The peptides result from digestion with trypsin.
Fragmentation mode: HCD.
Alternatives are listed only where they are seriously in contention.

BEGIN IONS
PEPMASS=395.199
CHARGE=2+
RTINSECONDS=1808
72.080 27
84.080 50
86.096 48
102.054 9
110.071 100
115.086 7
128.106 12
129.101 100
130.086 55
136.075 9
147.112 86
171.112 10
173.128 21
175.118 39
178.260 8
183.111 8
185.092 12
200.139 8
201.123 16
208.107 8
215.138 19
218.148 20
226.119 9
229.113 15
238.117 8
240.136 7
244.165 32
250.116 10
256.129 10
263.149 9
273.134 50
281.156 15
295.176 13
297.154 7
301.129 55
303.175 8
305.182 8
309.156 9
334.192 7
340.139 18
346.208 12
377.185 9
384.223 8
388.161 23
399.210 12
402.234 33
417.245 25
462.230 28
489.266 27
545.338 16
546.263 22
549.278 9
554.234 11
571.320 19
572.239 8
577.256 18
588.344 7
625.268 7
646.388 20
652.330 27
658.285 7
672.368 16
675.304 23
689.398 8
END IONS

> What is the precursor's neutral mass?
It comes to 788.383 Da, via (m/z − 1.00728) × 2.

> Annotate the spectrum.
147.11 -> y1 +K | 218.15 -> y2 +A | 305.18 -> y3 +S | 402.23 -> y4 +P | 489.27 -> y5 +S | 652.33 -> y6 +Y | 301.13 -> b2 +HY | 388.16 -> b3 +S | 572.24 -> b5 +PS | 129.10 -> y1-H2O | 130.09 -> y1-NH3 | 200.14 -> y2-H2O | 201.12 -> y2-NH3 | 384.22 -> y4-H2O | 554.23 -> b5-H2O | 625.27 -> b6-H2O | 273.13 -> a2 | 185.09 -> int(SP) | 238.12 -> int(PSA-H2O) | 256.13 -> int(PSA) | 84.08 -> imm. K-NH3 | 110.07 -> imm. H | 136.08 -> imm. Y

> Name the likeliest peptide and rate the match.
HYSPSAK
Probability: 99%

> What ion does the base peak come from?
Assignment for m/z 110.071: imm. H, i.e. the immonium ion of histidine.

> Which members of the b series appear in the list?
b2, b3 and b5.

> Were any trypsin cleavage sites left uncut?
Zero missed sites.